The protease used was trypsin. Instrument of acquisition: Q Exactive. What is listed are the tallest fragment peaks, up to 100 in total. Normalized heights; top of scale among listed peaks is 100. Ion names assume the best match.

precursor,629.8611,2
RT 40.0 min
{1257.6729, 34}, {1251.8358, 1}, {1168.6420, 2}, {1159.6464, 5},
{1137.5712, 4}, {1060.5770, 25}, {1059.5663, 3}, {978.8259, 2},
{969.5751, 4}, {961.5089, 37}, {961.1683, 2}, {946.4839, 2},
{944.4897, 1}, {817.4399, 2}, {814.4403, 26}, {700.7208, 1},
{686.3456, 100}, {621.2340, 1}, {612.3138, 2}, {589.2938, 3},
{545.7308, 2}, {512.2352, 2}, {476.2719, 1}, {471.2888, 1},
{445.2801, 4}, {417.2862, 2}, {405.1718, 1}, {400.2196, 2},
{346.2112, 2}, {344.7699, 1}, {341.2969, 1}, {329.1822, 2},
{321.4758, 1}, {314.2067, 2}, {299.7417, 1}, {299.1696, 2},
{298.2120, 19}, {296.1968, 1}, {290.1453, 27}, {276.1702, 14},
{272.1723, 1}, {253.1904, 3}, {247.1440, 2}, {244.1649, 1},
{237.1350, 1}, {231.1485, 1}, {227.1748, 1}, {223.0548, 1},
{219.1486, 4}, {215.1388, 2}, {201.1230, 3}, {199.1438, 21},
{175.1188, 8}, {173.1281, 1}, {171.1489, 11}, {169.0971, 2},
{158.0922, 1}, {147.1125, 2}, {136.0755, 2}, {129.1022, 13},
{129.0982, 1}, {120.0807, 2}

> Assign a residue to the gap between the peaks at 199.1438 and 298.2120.
With a residue mass of 99.0684, valine (V) matches the gap of 99.0682.

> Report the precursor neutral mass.
The calculation (m/z − 1.00728) × 2 returns 1257.708 Da.

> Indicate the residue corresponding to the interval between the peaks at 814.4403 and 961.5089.
For a gap of 147.0686, the match is phenylalanine (F), with residue mass 147.0684.

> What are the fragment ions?
120.08: F immonium | 158.09: y1-NH3 | 169.10: internal PA | 171.15: a2 | 175.12: y1 | 199.14: b2 | 219.15: internal VF-CO | 247.14: internal VF | 276.17: internal FK | 290.15: y2 | 298.21: b3 | 346.21: internal VVF | 405.17: y3 | 417.29: a4 | 445.28: b4 | 512.24: internal PAIDD | 589.29: y5 | 686.35: y6 | 814.44: y7 | 944.49: y8-NH3 | 961.51: y8 | 969.58: b9 | 1060.58: y9 | 1159.65: y10

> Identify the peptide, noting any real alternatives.
VVVFKPAIDDR
Confidence: very strong

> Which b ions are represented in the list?
b2, b3, b4 and b9.

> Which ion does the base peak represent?
The peak at m/z 686.3456 is the ion y6, which here means the last 6 residues (PAIDDR), charge 1+.